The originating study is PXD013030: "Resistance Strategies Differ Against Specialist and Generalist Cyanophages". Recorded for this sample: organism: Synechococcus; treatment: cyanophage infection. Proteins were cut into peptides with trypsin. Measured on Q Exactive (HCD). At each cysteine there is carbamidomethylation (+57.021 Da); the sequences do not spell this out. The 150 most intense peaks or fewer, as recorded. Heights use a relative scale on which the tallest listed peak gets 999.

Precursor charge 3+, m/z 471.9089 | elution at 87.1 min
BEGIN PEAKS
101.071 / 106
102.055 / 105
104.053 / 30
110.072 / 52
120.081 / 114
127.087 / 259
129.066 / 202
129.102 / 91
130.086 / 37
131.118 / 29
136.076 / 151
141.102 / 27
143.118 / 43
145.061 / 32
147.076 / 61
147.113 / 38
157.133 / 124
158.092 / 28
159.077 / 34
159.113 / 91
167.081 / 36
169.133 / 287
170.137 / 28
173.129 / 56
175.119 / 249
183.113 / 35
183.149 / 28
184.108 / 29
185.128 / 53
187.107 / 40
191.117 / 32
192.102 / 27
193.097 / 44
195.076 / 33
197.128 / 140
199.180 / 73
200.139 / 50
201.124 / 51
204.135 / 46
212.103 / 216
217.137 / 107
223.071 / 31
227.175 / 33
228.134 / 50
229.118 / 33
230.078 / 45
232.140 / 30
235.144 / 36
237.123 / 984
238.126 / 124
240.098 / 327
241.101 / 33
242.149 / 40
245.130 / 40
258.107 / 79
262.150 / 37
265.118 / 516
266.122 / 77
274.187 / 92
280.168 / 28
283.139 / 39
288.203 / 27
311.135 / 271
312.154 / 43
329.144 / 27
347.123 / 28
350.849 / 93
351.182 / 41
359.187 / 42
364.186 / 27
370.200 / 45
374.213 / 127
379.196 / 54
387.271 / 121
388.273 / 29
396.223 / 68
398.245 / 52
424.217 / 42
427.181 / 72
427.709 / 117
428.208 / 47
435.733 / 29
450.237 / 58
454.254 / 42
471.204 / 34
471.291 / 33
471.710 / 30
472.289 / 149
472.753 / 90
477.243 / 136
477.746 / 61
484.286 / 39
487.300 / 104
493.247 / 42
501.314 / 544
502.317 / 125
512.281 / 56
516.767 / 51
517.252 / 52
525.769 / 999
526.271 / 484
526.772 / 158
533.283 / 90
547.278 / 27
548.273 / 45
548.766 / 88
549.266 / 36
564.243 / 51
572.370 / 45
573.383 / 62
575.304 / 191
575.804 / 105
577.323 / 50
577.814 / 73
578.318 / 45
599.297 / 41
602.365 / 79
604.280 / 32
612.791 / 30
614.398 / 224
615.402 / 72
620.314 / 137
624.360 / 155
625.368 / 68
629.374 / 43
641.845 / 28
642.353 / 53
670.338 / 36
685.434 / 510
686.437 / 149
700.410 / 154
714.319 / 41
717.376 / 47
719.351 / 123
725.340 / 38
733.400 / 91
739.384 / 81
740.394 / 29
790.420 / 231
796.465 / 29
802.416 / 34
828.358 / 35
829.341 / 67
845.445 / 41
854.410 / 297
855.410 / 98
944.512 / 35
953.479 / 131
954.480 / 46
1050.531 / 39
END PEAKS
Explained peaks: 175.12 y1+ +R | 374.21 y3+ +AQ | 487.30 y4+ +I | 624.36 y5+ +H | 739.38 y6+ +D | 370.20 y6++ | 854.41 y7+ +D | 427.71 y7++ | 953.48 y8+ +V | 477.24 y8++ | 1050.53 y9+ +P | 525.77 y9++ | 350.85 y9+++ | 575.30 y10++ +V | 265.12 b2+ +TY | 364.19 b3+ +V | 158.09 y1-NH3+ | 516.77 y9-H2O++ | 517.25 y9-NH3++ | 237.12 a2+ | 312.15 int(PVD) | 427.18 int(PVDD) | 564.24 int(PVDDH) | 101.07 immonium Q | 110.07 immonium H | 136.08 immonium Y | 238.13 a2+ iso1 | 266.12 b2+ iso1 | 351.18 y9+++ iso1 | 428.21 y7++ iso1 | 477.75 y8++ iso1 | 526.27 y9++ iso1 | 526.77 y9++ iso2 | 575.80 y10++ iso1 | 625.37 y5+ iso1 | 855.41 y7+ iso1 | 954.48 y8+ iso1
Putative IDs:
#1 TYVPVDDHIAQR 0.99
Chemical formula: C62H96N18O20 | Precursor error: +0.0 ppm | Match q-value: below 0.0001 | Order taken from the database: T1-Y2, A10-Q11
Likely co-fragmented peptide: EQAINLVR (2+, m/z 471.77): 258.11 b2+ | 274.19 y2+ | 329.14 b3+ | 387.27 y3+ | 501.31 y4+ | 614.40 y5+ | 685.43 y6+